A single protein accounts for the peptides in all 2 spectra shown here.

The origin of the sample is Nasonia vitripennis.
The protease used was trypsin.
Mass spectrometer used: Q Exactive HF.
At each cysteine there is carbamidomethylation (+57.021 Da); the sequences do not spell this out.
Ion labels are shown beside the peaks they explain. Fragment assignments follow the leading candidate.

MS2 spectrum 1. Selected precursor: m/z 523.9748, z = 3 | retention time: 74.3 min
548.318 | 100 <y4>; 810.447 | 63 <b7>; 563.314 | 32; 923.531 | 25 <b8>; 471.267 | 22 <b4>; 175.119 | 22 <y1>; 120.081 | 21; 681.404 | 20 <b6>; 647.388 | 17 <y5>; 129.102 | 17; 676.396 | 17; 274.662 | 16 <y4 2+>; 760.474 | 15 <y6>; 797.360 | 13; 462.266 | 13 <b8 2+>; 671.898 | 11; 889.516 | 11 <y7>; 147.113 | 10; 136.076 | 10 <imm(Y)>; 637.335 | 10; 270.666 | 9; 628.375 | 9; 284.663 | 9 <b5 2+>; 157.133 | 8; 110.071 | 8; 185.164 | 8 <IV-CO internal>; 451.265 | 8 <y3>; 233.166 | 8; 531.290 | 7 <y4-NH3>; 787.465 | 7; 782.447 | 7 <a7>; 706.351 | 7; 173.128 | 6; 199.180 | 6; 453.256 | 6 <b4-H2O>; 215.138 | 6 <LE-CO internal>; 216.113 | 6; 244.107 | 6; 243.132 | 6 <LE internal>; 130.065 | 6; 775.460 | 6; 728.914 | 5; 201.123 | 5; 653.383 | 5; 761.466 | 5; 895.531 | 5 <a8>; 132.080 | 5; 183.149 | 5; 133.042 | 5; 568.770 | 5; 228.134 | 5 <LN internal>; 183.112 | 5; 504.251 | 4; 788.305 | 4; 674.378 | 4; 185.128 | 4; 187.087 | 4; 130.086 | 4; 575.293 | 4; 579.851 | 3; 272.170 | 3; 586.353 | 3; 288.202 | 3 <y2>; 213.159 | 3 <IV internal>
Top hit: RLNSPLEIVPYLR
Est. probability: 0.99
Lower-ranked matches: none close

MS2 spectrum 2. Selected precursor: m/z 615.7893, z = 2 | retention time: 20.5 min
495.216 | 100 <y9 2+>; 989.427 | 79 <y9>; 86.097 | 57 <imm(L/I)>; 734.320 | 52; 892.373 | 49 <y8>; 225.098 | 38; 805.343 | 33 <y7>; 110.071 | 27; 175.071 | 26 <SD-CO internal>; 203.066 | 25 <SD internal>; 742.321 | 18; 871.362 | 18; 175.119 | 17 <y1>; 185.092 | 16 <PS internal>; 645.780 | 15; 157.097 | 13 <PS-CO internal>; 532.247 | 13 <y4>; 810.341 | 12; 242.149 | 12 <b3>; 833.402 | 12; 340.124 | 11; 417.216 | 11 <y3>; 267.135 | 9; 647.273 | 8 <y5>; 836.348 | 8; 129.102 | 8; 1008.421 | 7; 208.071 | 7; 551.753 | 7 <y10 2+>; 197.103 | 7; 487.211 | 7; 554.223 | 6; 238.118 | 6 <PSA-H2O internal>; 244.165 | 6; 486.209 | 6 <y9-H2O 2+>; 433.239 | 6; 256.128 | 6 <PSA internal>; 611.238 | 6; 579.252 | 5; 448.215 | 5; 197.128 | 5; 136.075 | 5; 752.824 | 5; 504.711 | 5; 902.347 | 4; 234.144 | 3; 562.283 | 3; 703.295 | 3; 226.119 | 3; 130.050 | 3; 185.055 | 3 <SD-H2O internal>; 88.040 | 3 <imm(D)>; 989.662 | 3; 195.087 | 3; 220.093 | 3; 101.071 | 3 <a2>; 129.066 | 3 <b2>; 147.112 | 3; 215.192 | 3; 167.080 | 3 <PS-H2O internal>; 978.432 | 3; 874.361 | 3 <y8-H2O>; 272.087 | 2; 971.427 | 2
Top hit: GALPSASDDNQR
Est. probability: 0.99
Lower-ranked matches: none close
Probably mixed in: SHDVDGPQHEYMTGDR [z=3] - b2 at 225.098; b3 at 340.124; y4 at 448.215; b5 at 554.223; y5 at 579.252; b6 at 611.238; y6 at 742.321; b8 at 836.348; y7 at 871.362; y8 at 1008.421

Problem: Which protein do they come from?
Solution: Uncharacterized protein (A0A7M7GCM7).

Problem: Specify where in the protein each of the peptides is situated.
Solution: RLNSPLEIVPYLR (66-78), GALPSASDDNQR (79-90).

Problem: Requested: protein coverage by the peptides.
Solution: Out of 245 residues, 25; that is 10%.